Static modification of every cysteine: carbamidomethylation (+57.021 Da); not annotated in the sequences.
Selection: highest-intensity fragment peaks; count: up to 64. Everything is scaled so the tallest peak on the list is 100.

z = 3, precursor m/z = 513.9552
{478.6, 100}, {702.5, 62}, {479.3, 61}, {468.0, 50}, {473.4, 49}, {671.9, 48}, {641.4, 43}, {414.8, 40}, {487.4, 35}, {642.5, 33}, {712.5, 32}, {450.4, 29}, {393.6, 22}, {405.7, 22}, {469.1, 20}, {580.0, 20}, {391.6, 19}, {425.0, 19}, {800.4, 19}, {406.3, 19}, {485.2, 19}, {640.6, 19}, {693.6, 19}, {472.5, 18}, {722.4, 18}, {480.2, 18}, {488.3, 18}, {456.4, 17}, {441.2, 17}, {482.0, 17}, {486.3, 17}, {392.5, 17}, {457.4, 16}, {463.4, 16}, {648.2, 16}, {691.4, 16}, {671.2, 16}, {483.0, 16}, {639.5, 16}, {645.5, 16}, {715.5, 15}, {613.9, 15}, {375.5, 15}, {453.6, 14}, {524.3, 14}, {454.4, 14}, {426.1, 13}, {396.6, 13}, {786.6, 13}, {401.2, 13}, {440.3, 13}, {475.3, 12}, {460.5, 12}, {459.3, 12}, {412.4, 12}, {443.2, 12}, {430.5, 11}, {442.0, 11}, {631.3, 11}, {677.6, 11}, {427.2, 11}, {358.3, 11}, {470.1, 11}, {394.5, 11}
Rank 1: K[Label:13C(6)15N(2)]NIEPTHAPFIEK[Label:13C(6)15N(2)]
Confidence: strong, 95%
Modifications: a heavy SILAC label on K1 and a heavy SILAC label on K13 | Chemical formula: C58[13C]12H110N14[15N]4O20 | Cleavages seen: 6 of 12 | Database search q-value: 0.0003 | Stretches of unproven order: I3-E4, P5-T6, P9-K13
Fragment matches: 702.5 = y12++, 641.4 = y5, 414.8 = b7++, 712.5 = y6, 450.4 = b8++, 693.6 = b12++ or y12-H2O++, 691.4 = b6, 645.5 = y11++, 524.3 = y9++

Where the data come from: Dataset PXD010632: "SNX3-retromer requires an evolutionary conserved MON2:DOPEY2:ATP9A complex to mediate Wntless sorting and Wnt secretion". In terms of species, the sample is from Homo sapiens. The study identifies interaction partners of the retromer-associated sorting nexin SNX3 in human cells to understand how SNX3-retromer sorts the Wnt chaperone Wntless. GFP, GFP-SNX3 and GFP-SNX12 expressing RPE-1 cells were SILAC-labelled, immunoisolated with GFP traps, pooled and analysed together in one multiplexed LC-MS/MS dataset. Protease: trypsin. Note that the data were acquired on LTQ Orbitrap Velos with CID fragmentation. Low-resolution MS/MS; allow 0.5 m/z on fragment masses.